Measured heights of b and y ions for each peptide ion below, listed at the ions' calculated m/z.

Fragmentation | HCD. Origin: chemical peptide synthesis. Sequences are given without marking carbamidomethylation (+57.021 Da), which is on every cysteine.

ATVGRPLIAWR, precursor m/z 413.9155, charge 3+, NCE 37
1) 173.092/21 "b2"
2) 175.119/54 "y1"
3) 361.198/12 "y2"
4) 378.232/12 "y6++"
5) 432.235/31 "y3"
6) 456.282/4 "y7++"
7) 484.793/72 "y8++"
8) 534.327/89 "y9++"
9) 545.319/26 "y4"
10) 582.336/1 "b6"
11) 584.851/24 "y10++"
12) 658.404/17 "y5"
13) 695.420/3 "b7"
14) 755.456/100 "y6"
15) 808.504/5 "b8"
16) 911.557/3 "y7"

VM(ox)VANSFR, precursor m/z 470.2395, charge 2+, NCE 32
1) 175.119/6 "y1"
2) 247.111/28 "b2"
3) 322.187/2 "y2"
4) 346.180/5 "b3"
5) 409.219/5 "y3"
6) 420.705/4 "y7++"
7) 523.262/15 "y4"
8) 594.299/55 "y5"
9) 693.368/100 "y6"
10) 840.403/9 "y7"

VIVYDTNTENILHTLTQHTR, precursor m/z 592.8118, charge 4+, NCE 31
1) 175.119/13 "y1"
2) 213.160/100 "b2"
3) 312.228/18 "b3"
4) 413.226/9 "y3"
5) 497.265/12 "y8++"
6) 541.284/8 "y4"
7) 553.807/13 "y9++"
8) 593.643/16 "y15+++"
9) 642.332/13 "y5"
10) 667.370/31 "y11++"
11) 686.340/16 "y17+++"
12) 731.892/27 "y12++"
13) 755.416/10 "y6"
14) 782.416/45 "y13++"
15) 839.437/46 "y14++"
16) 856.464/17 "y7"
17) 889.961/43 "y15++"
18) 947.474/96 "y16++"
19) 993.522/19 "y8"
20) 1029.006/33 "y17++"

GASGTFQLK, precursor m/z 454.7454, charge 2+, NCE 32
1) 129.066/96 "b2"
2) 147.113/45 "y1"
3) 216.098/19 "b3"
4) 260.197/44 "y2"
5) 268.166/2 "y4++"
6) 273.119/2 "b4"
7) 318.689/7 "y5++"
8) 374.167/2 "b5"
9) 388.255/28 "y3"
10) 390.716/1 "y7++"
11) 521.235/12 "b6"
12) 535.324/70 "y4"
13) 636.372/47 "y5"
14) 693.393/70 "y6"
15) 780.425/100 "y7"

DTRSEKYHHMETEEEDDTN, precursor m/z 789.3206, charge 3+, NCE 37
1) 133.061/100 "y1"
2) 217.082/39 "b2"
3) 234.108/38 "y2"
4) 373.183/8 "b3"
5) 509.241/7 "b8++"
6) 577.771/21 "b9++"
7) 589.258/14 "b5"
8) 643.291/25 "b10++"
9) 707.812/29 "b11++"
10) 717.353/11 "b6"
11) 758.336/19 "b12++"
12) 822.857/30 "b13++"
13) 880.416/11 "b7"
14) 887.378/37 "b14++"
15) 951.900/18 "b15++"
16) 1009.413/24 "b16++"
17) 1017.475/21 "b8"
18) 1066.927/17 "b17++"
19) 1154.534/7 "b9"

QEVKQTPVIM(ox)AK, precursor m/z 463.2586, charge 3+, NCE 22
1) 147.113/5 "y1"
2) 239.638/4 "y4++"
3) 258.108/9 "b2"
4) 337.699/88 "y6++"
5) 357.177/3 "b3"
6) 357.693/16 "b6++"
7) 365.185/6 "y3"
8) 388.223/7 "y7++"
9) 406.219/3 "b7++"
10) 452.252/14 "y8++"
11) 455.753/5 "b8++"
12) 478.269/52 "y4"
13) 485.272/3 "b4"
14) 516.299/8 "y9++"
15) 577.338/28 "y5"
16) 613.330/15 "b5"
17) 621.332/4 "b11++"
18) 630.355/3 "y11++"
19) 674.391/100 "y6"
20) 714.378/6 "b6"
21) 775.438/7 "y7"

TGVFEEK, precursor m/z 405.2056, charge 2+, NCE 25
1) 147.113/9 "y1"
2) 159.076/36 "b2"
3) 258.145/26 "b3"
4) 276.155/22 "y2"
5) 276.637/1 "y4++"
6) 326.171/10 "y5++"
7) 354.682/1 "y6++"
8) 405.198/32 "y3"
9) 534.256/3 "b5"
10) 552.266/100 "y4"
11) 651.335/44 "y5"
12) 708.356/54 "y6"

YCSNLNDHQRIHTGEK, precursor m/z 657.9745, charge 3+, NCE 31
1) 147.113/9 "y1"
2) 324.101/21 "b2"
3) 333.177/7 "y3"
4) 434.225/12 "y4"
5) 484.767/2 "y8++"
6) 553.297/19 "y9++"
7) 571.283/8 "y5"
8) 610.810/4 "y10++"
9) 667.832/12 "y11++"
10) 724.374/12 "y12++"
11) 781.395/14 "y13++"
12) 824.911/100 "y14++"
13) 904.926/41 "y15++"
14) 913.405/2 "b15++"
15) 968.527/5 "y8"
16) 1105.586/7 "y9"

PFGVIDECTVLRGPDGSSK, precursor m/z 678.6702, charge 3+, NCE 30
1) 147.113/14 "y1"
2) 234.145/10 "y2"
3) 245.128/41 "b2"
4) 302.150/34 "b3"
5) 321.177/2 "y3"
6) 378.198/29 "y4"
7) 401.218/23 "b4"
8) 493.225/2 "y5"
9) 514.302/3 "b5"
10) 590.278/5 "y6"
11) 638.819/9 "y12++"
12) 647.299/12 "y7"
13) 703.341/26 "y13++"
14) 760.854/46 "y14++"
15) 771.393/3 "b14++"
16) 803.401/15 "y8"
17) 817.396/67 "y15++"
18) 866.930/16 "y16++"
19) 895.441/100 "y17++"
20) 916.485/10 "y9"
21) 944.449/4 "b18++"
22) 968.975/56 "y18++"
23) 1015.553/5 "y10"
24) 1116.601/7 "y11"
25) 1276.631/6 "y12"
26) 1520.701/6 "y14"

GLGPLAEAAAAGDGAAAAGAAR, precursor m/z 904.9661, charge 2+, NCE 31
1) 171.113/4 "b2"
2) 175.119/17 "y1"
3) 228.134/10 "b3"
4) 246.156/4 "y2"
5) 317.193/3 "y3"
6) 325.187/9 "b4"
7) 374.215/12 "y4"
8) 438.271/11 "b5"
9) 445.252/14 "y5"
10) 509.308/19 "b6"
11) 516.289/12 "y6"
12) 587.326/12 "y7"
13) 638.351/9 "b7"
14) 658.363/4 "y8"
15) 709.388/9 "b8"
16) 715.385/91 "y9"
17) 780.425/12 "b9"
18) 791.403/7 "y19++"
19) 819.913/3 "y20++"
20) 830.411/17 "y10"
21) 851.462/7 "b10"
22) 876.455/3 "y21++"
23) 887.433/100 "y11"
24) 922.499/10 "b11"
25) 958.470/99 "y12"
26) 1029.507/97 "y13"
27) 1100.544/90 "y14"
28) 1171.581/88 "y15"
29) 1300.624/83 "y16"
30) 1371.661/44 "y17"
31) 1484.745/5 "y18"
32) 1638.819/3 "y20"

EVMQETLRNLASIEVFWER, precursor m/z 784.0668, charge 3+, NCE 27
1) 175.119/8 "y1"
2) 229.118/27 "b2"
3) 304.162/7 "y2"
4) 360.159/4 "b3"
5) 488.217/4 "b4"
6) 490.241/21 "y3"
7) 494.250/5 "b8++"
8) 551.271/34 "b9++"
9) 607.814/24 "b10++"
10) 617.260/3 "b5"
11) 637.309/46 "y4"
12) 643.332/11 "b11++"
13) 686.848/7 "b12++"
14) 718.308/3 "b6"
15) 736.378/57 "y5"
16) 760.404/9 "y12++"
17) 807.911/5 "b14++"
18) 816.946/11 "y13++"
19) 865.420/100 "y6"
20) 867.470/32 "y14++"
21) 931.992/55 "y15++"
22) 978.504/31 "y7"
23) 987.493/22 "b8"
24) 996.021/57 "y16++"
25) 1061.541/95 "y17++"
26) 1065.536/91 "y8"
27) 1101.536/19 "b9"
28) 1136.573/45 "y9"
29) 1214.620/5 "b10"
30) 1285.657/12 "b11"
31) 1372.689/11 "b12"
32) 1485.773/5 "b13"